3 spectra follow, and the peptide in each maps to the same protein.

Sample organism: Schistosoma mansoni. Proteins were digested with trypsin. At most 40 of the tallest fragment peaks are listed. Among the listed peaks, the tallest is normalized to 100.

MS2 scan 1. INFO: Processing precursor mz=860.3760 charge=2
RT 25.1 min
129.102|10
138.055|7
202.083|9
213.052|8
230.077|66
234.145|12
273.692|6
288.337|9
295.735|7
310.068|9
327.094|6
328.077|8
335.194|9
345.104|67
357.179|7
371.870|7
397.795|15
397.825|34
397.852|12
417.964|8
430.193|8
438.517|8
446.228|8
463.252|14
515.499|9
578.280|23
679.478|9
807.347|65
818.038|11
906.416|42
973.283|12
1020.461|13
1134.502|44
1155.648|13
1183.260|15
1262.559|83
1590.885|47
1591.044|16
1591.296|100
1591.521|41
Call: NDDLGANNVNDDQTSK
Probability: 0.99
Next best: none in contention
Ions assigned: 129.102 (y1-H2O) | 202.083 (a2) | 213.052 (b2-NH3) | 230.077 (b2) | 234.145 (y2) | 327.094 (b3-H2O) | 328.077 (b3-NH3) | 335.194 (y3) | 345.104 (b3) | 357.179 (DLGA internal) | 446.228 (y4-NH3) | 463.252 (y4) | 578.280 (y5) | 807.347 (y7) | 906.416 (y8) | 1020.461 (y9) | 1134.502 (y10) | 1262.559 (y12)

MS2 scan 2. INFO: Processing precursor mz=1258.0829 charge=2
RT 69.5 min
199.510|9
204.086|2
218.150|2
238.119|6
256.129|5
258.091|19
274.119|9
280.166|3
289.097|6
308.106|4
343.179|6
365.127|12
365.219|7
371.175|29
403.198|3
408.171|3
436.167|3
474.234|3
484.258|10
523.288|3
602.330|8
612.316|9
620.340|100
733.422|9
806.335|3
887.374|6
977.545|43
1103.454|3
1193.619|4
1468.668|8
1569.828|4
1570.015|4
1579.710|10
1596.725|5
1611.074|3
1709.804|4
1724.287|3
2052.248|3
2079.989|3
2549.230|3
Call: FC[+57.0215]GAPC[+57.0215]LIQC[+57.0215]DSEPFLPGTFAK
Probability: 0.99
Next best: none in contention
Ions assigned: 218.150 (y2) | 238.119 (PGT-H2O internal) | 256.129 (PGT internal) | 258.091 (PC[+57.0215] internal) | 289.097 (QC[+57.0215] internal) | 308.106 (b2) | 365.127 (b3) | 365.219 (y3) | 371.175 (PC[+57.0215]L internal) | 403.198 (PGTF internal) | 408.171 (a4) | 436.167 (b4) | 474.234 (PGTFA internal) | 484.258 (PC[+57.0215]LI internal) | 523.288 (y5) | 602.330 (y6-H2O) | 612.316 (PC[+57.0215]LIQ internal) | 620.340 (y6) | 733.422 (y7) | 806.335 (b7) | 977.545 (y9) | 1193.619 (y11) | 1468.668 (y13) | 1579.710 (y14-NH3) | 1596.725 (y14) | 1709.804 (y15) | 2079.989 (y18)

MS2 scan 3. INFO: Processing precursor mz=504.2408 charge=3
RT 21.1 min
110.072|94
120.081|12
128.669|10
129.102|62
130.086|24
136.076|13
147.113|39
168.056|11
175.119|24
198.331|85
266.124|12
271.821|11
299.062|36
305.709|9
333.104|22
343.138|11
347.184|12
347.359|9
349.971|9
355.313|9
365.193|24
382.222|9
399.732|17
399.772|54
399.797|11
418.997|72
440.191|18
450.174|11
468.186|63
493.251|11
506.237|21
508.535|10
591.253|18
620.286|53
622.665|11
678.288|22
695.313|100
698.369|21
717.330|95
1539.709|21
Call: NIHQSDVPNNNMK
Probability: 0.99
Next best: none in contention
Ions assigned: 110.072 (imm H) | 129.102 (y1-H2O) | 130.086 (y1-NH3) | 147.113 (y1) | 266.124 (HQ internal) | 343.138 (NNN internal) | 347.184 (b3-H2O) | 365.193 (b3) | 440.191 (PNNN internal) | 468.186 (HQSD internal) | 493.251 (b4) | 506.237 (y4) | 620.286 (y5) | 678.288 (b6-NH3) | 695.313 (b6) | 717.330 (y6)

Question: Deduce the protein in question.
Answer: Agenet-like domain-containing protein (A0A3Q0KGB7).

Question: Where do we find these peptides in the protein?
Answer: FCGAPCLIQCDSEPFLPGTFAK (250-271), NIHQSDVPNNNMK (719-731), NDDLGANNVNDDQTSK (766-781).

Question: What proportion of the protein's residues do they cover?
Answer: Coverage by residue: 51 of 799 (6%).